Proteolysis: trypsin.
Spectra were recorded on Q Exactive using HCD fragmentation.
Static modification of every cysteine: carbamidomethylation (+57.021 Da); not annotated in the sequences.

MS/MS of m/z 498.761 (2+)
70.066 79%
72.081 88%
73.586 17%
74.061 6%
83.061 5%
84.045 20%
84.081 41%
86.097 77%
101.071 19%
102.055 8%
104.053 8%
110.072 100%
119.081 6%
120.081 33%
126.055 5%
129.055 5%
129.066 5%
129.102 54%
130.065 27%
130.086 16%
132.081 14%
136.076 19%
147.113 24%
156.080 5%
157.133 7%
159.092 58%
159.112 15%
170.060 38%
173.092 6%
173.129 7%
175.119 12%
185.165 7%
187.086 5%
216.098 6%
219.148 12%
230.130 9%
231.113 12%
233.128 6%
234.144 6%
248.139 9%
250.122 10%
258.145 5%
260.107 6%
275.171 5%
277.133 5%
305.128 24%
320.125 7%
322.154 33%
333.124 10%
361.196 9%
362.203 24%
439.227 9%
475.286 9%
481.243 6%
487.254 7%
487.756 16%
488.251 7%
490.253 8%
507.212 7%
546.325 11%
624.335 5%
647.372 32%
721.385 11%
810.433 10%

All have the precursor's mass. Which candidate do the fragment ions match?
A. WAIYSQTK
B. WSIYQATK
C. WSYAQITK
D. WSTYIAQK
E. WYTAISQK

E, sequence WYTAISQK.

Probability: 0.99
Labelled peaks: 147.113 is y1 | 275.171 is y2 | 362.203 is y3 | 475.286 is y4 | 546.325 is y5 | 647.372 is y6 | 810.433 is y7 | 129.102 is y1-H2O | 130.086 is y1-NH3 | 258.145 is y2-NH3 | 322.154 is a2 | 74.061 is T immonium | 84.045 is Q-NH3 immonium | 84.081 is K-NH3 immonium | 86.097 is L/I immonium | 101.071 is Q immonium | 136.076 is Y immonium | 159.092 is W immonium